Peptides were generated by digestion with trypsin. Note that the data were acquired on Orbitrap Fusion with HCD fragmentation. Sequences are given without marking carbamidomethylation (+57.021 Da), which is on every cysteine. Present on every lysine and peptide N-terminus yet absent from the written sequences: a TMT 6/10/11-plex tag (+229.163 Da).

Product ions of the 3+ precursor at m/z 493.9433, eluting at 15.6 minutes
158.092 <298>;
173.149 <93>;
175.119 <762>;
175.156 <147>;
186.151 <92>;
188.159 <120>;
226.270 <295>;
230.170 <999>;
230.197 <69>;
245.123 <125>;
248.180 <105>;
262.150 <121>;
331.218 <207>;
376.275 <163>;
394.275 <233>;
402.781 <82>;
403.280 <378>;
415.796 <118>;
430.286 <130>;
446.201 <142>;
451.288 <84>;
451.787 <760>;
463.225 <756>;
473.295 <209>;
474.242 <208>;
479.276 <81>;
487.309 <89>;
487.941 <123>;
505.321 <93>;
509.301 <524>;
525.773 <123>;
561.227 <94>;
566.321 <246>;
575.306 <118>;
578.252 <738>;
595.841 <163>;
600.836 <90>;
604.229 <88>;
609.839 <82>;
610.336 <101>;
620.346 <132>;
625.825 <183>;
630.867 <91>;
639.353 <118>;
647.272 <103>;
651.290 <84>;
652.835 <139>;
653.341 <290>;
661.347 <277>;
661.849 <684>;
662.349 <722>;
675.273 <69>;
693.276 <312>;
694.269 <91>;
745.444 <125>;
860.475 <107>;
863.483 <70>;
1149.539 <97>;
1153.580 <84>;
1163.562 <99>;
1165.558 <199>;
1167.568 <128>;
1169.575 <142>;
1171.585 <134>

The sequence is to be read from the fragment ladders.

The precursor at m/z 493.9433 with charge 3+ has a neutral mass of 1478.808 Da.

y series, read from the C-terminus, starting from water plus a proton (19.018):
y1 175.119: +156.101 = R
y2 262.150: +87.031 = S
y4 463.225: +201.075 = possibly N + S (order not shown)
y5 578.252: +115.027 = D
y6 693.276: +115.024 = a mass that would fit D
Last y -> MH+ (whole peptide): 786.54 = a stretch that the mass alone does not identify

Series: b; read from: N-terminus; start: a proton (1.007):
b1 331.218: +330.211 = T with the terminal +229.16
b2 430.286: +99.068 = V

From b 430.286, y 693.276 and the neutral mass: 357.26 = K(+229.16)

That gives TVK<115.024>D<201.075>SR; these steps do not settle the rest.

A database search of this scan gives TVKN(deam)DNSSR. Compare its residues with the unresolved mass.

N(deam) accounts for the 115.024 gap (calc. 115.027).
NS accounts for the 201.075 gap (calc. 201.075).
The peptide's calculated mass is 1478.809 Da.

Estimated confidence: 99%
Fragment assignments:
* 158.092 = y1-NH3
* 175.119 = y1
* 230.170 = whole tag
* 245.123 = y2-NH3
* 262.150 = y2
* 331.218 = b1
* 394.275 = b3²⁺
* 430.286 = b2
* 446.201 = y4-NH3
* 451.787 = b4²⁺
* 463.225 = y4
* 487.941 = parent-H2O³⁺
* 509.301 = b5²⁺
* 525.773 = y7²⁺
* 561.227 = y5-NH3
* 566.321 = b6²⁺
* 575.306 = y8²⁺
* 578.252 = y5
* 600.836 = b7-H2O²⁺
* 609.839 = b7²⁺
* 610.336 = b7²⁺ isotope
* 675.273 = y6-H2O
* 693.276 = y6